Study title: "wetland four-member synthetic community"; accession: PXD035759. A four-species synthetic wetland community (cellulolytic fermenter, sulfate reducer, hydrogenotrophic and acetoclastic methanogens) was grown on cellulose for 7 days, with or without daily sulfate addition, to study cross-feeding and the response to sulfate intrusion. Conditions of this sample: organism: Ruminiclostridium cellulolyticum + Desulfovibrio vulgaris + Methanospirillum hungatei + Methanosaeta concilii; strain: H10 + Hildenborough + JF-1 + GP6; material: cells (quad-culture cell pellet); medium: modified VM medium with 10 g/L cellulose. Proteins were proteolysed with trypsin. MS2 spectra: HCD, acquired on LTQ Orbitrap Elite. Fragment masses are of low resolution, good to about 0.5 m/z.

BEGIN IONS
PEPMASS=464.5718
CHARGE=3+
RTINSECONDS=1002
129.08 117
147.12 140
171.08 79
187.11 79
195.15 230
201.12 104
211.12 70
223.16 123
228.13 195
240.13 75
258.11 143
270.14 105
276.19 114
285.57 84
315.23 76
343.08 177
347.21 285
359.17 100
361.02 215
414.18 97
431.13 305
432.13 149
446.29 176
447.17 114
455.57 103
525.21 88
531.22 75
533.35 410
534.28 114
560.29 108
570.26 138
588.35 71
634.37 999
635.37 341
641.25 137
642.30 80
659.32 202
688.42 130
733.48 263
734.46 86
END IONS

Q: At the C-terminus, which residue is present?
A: K = lysine.

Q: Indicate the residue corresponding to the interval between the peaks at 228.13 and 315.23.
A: Gap: 87.10 | Match: serine (S) | Residue mass: 87.03

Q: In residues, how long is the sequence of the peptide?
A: The peptide has 14 residues.

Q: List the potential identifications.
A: VQSGESAVTSVAEK [0.99]

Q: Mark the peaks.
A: 129.08 y1-H2O | 147.12 y1 | 211.12 b2-NH3 | 228.13 b2 | 276.19 y2 | 315.23 b3 | 347.21 y3 | 446.29 y4 | 533.35 y5 | 534.28 y5 isotope | 560.29 a6 | 570.26 b6-H2O | 588.35 b6 | 634.37 y6 | 635.37 y6 isotope | 659.32 b7 | 733.48 y7 | 734.46 y7 isotope